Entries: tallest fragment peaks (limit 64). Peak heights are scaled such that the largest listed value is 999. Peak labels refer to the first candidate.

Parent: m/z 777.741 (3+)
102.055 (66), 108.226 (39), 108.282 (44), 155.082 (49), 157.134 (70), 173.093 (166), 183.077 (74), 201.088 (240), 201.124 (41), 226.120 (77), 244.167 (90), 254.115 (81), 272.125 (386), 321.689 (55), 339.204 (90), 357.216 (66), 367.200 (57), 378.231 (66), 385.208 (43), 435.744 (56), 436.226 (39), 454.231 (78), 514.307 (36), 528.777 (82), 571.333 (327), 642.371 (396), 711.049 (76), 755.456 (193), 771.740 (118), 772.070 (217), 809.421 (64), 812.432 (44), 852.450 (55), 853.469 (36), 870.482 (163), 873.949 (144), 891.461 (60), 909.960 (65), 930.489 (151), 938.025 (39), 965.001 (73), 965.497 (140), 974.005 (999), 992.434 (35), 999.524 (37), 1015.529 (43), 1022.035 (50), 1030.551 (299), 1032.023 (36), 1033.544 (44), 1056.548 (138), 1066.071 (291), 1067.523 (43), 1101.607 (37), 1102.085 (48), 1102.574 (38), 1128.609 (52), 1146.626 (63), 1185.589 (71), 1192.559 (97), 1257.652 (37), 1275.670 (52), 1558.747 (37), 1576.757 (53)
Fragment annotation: 244.167 = y(2) +PK | 514.307 = y(4) +NR | 571.333 = y(5) +G | 642.371 = y(6) +A | 321.689 = y(6) 2+ | 755.456 = y(7) +L | 378.231 = y(7) 2+ | 999.524 = y(9) +ED | 1056.548 = y(10) +G | 528.777 = y(10) 2+ | 1185.589 = y(11) +E | 809.421 = y(14) 2+ +RYL | 873.949 = y(15) 2+ +E | 930.489 = y(16) 2+ +I | 974.005 = y(17) 2+ +S | 1030.551 = y(18) 2+ +I | 1066.071 = y(19) 2+ +A | 711.049 = y(19) 3+ | 201.088 = b(2) +EA | 272.125 = b(3) +A | 385.208 = b(4) +I | 870.482 = b(8) | 435.744 = b(8) 2+ | 1033.544 = b(9) +Y | 1146.626 = b(10) +L | 1275.670 = b(11) +E | 1576.757 = b(14) +GED | 965.001 = y(17)-H2O 2+ | 965.497 = y(17)-NH3 2+ | 1022.035 = y(18)-NH3 2+ | 183.077 = b(2)-H2O | 254.115 = b(3)-H2O | 367.200 = b(4)-H2O | 454.231 = b(5)-H2O | 852.450 = b(8)-H2O | 1015.529 = b(9)-H2O | 1128.609 = b(10)-H2O | 1257.652 = b(11)-H2O | 1558.747 = b(14)-H2O | 102.055 = a(1) | 173.093 = a(2) | 357.216 = a(4) | 771.740 = p-H2O 3+ | 772.070 = p-NH3 3+ | 201.124 = internal IS
Candidates, best first:
1. EAAISIERYLEGEDLAGNRPK, probability 0.99
Calculated monoisotopic mass: 2330.1866 Da
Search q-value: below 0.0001
Taxon: Acididesulfobacillus acetoxydans
Measured neutral mass: 2330.201 Da
Residues whose order the peaks leave open: E1-A2, E13-D14, N18-R19, P20-K21

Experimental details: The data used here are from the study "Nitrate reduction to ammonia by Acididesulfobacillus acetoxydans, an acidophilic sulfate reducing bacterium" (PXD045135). organism=Acididesulfobacillus acetoxydans. Protease used: trypsin. The spectra come from Orbitrap Exploris 480, and fragmentation was by HCD.